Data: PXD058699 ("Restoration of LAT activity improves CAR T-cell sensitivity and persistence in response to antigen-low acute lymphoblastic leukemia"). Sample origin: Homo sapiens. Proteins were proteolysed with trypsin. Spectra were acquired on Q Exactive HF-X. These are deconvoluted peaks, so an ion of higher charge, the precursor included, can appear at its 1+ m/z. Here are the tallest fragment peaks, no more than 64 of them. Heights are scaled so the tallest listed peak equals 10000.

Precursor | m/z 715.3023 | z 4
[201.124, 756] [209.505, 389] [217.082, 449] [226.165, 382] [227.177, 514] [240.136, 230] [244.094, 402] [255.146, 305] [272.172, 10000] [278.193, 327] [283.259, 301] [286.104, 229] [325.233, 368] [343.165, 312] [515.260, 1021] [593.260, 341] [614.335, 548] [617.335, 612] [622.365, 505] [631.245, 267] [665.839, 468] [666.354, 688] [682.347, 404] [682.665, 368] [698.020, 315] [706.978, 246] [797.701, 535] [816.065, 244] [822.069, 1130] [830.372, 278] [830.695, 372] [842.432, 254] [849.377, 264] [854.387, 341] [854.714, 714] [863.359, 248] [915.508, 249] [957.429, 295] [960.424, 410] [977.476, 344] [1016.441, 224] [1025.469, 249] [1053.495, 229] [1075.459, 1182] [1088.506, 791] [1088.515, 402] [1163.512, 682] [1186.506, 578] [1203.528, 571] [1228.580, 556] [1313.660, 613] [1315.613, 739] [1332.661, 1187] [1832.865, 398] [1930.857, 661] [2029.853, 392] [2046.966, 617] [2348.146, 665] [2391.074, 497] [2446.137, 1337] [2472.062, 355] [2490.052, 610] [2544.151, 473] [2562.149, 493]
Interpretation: SES[Phospho]GTDLREHS[Phospho]PSESEKEVVGADPR
Probability: 60%
Runners-up: SESGT[Phospho]DLREHS[Phospho]PSESEKEVVGADPR (confidence 15%); S[Phospho]ESGTDLREHS[Phospho]PSESEKEVVGADPR (confidence 5%)
The peaks do not settle the modification site.
Precursor neutral mass: 2857.180 Da
Assignments for the first candidate:
mz,ion
217.082,b2
244.094,internal GAD
255.146,y2-NH3
272.172,y2
286.104,b3-H3PO4
343.165,internal VGAD
515.260,y5
614.335,y6
631.245,b11-H3PO4²⁺
842.432,y8
957.429,b9-H3PO4
2544.151,y23-H3PO4